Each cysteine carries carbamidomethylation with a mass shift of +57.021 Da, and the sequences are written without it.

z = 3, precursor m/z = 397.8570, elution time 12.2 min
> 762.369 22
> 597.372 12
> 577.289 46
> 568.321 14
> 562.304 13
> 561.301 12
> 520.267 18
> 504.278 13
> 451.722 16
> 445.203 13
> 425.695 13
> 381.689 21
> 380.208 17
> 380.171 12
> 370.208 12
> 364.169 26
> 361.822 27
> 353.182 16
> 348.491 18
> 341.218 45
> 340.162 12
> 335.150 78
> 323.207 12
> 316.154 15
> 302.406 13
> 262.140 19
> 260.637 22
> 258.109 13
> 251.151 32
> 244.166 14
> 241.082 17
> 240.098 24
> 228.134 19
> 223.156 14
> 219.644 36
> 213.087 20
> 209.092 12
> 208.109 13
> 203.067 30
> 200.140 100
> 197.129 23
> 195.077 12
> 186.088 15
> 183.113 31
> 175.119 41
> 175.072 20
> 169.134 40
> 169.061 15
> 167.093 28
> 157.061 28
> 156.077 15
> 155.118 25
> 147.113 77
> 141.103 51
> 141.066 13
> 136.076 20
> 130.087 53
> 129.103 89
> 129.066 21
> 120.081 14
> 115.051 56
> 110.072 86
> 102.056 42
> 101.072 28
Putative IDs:
1. NLSDGQK(+114.04)CR | 0.99
PTMs: a diglycine remnant of ubiquitin on K7 | Molecular formula: C45H78N18O18S | Precursor error: +2.5 ppm | Share of listed intensity explained: 20% | Bonds covered: 5 of 8 | From protein: ATP-binding cassette sub-family F member 2 (ABCF2, Q9UG63) | Protein's organism: Homo sapiens | Measured neutral mass: 1190.549 Da
Fragment assignments:
> 762.369 22 (y5)
> 597.372 12 (unknown)
> 577.289 46 (y3)
> 568.321 14 (unknown)
> 562.304 13 (unknown)
> 561.301 12 (unknown)
> 520.267 18 (unknown)
> 504.278 13 (unknown)
> 451.722 16 (unknown)
> 445.203 13 (unknown)
> 425.695 13 (unknown)
> 381.689 21 (y5 2+)
> 380.208 17 (unknown)
> 380.171 12 (unknown)
> 370.208 12 (unknown)
> 364.169 26 (unknown)
> 361.822 27 (unknown)
> 353.182 16 (unknown)
> 348.491 18 (unknown)
> 341.218 45 (unknown)
> 340.162 12 (unknown)
> 335.150 78 (y2)
> 323.207 12 (unknown)
> 316.154 15 (unknown)
> 302.406 13 (unknown)
> 262.140 19 (unknown)
> 260.637 22 (unknown)
> 258.109 13 (unknown)
> 251.151 32 (unknown)
> 244.166 14 (unknown)
> 241.082 17 (unknown)
> 240.098 24 (unknown)
> 228.134 19 (b2)
> 223.156 14 (unknown)
> 219.644 36 (unknown)
> 213.087 20 (unknown)
> 209.092 12 (unknown)
> 208.109 13 (unknown)
> 203.067 30 (unknown)
> 200.140 100 (a2)
> 197.129 23 (unknown)
> 195.077 12 (unknown)
> 186.088 15 (unknown)
> 183.113 31 (unknown)
> 175.119 41 (y1)
> 175.072 20 (unknown)
> 169.134 40 (unknown)
> 169.061 15 (unknown)
> 167.093 28 (unknown)
> 157.061 28 (unknown)
> 156.077 15 (unknown)
> 155.118 25 (unknown)
> 147.113 77 (unknown)
> 141.103 51 (unknown)
> 141.066 13 (unknown)
> 136.076 20 (unknown)
> 130.087 53 (unknown)
> 129.103 89 (unknown)
> 129.066 21 (unknown)
> 120.081 14 (unknown)
> 115.051 56 (unknown)
> 110.072 86 (unknown)
> 102.056 42 (unknown)
> 101.072 28 (imm Q)

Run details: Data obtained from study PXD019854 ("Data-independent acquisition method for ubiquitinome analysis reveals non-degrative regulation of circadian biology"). Source organism: Homo sapiens. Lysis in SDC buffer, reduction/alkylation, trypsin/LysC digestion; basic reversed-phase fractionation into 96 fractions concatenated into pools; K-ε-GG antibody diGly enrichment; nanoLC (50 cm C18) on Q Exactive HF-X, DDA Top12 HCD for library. The sample: strain: U2OS; material: cells; treatment: MG132 (proteasome inhibitor); dose: 10 µM; time: 4 h; medium: DMEM with 10% fetal bovine serum; extract: diGly (K-ε-GG) antibody enrichment; fraction: pool P2. Proteins were proteolysed with trypsin. These are HCD spectra.